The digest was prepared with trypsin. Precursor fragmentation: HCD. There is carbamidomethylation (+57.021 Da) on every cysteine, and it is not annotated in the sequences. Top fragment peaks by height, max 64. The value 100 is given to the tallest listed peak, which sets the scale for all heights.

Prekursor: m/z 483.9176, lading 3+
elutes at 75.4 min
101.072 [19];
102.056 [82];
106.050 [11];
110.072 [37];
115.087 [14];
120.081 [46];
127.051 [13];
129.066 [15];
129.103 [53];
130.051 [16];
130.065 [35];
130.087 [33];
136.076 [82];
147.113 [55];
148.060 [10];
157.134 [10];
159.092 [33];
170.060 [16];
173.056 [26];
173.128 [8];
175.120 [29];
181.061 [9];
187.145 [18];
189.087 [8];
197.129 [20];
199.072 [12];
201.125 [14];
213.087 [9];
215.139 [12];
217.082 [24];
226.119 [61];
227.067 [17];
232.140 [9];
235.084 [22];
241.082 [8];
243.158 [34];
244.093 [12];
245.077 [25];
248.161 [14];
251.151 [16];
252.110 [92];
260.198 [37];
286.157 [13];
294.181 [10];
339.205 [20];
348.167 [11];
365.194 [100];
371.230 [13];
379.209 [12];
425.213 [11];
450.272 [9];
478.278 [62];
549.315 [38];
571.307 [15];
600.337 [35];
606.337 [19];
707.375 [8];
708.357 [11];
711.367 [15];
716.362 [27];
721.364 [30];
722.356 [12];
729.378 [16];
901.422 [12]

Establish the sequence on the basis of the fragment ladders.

With m/z 483.9176 and charge 3+, the precursor has a neutral mass of 1448.731 Da.

Start at 19.018 (water plus a proton) and follow the y series from the C-terminus:
y1 147.113: +128.095 = K
y2 260.198: +113.085 = L/I
y? 600.337: +340.139 = a stretch of undetermined residues
y? 729.378: +129.041 = E
y? 901.422: +172.044 = a gap (could be D + G, in either order)
Final y -> MH+: 548.32 = a stretch of undetermined residues

b-ion ladder, read starting at the N-terminus, from a single proton (1.007):
b2 252.110: +251.103 = a gap (could be H + N, in either order)
b3 365.194: +113.084 = L/I
b4 478.278: +113.084 = L/I
b5 549.315: +71.037 = A
b6 606.337: +57.022 = G
b7 721.364: +115.027 = possibly D

Sequence with mass gaps: [gap 251.103]LLAG[gap 115.027]E[gap 340.139]LK. L stands for leucine or isoleucine, which have the same mass.

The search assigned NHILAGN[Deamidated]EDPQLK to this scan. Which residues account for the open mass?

251.103 Da is NH, whose residues add up to 251.102.
115.027 Da is N[Deamidated], whose residues add up to 115.027.
340.139 Da is DPQ, whose residues add up to 340.138.
Total: 1448.726 Da calculated, 1448.731 Da from the precursor.

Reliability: secure, 99%
Explained peaks:
y1: 147.11
y2: 260.20
y4++: 243.16
y5: 600.34
y6: 729.38
y8: 901.42
b2: 252.11
b3: 365.19
b4: 478.28
b5: 549.32
b6: 606.34
b7: 721.36
y1-H2O: 129.10
y1-NH3: 130.09
y3-NH3: 371.23
y6-H2O: 711.37
b2-NH3: 235.08
b3-NH3: 348.17
internal AG: 129.07
internal GN[Deamidated]: 173.06
internal DP: 213.09
internal N[Deamidated]E-CO: 217.08
internal PQ: 226.12
internal N[Deamidated]E-H2O: 227.07
internal AGN[Deamidated]: 244.09
internal N[Deamidated]E: 245.08
internal HI: 251.15
internal PQL: 339.21
imm Q: 101.07
imm E: 102.06
imm H: 110.07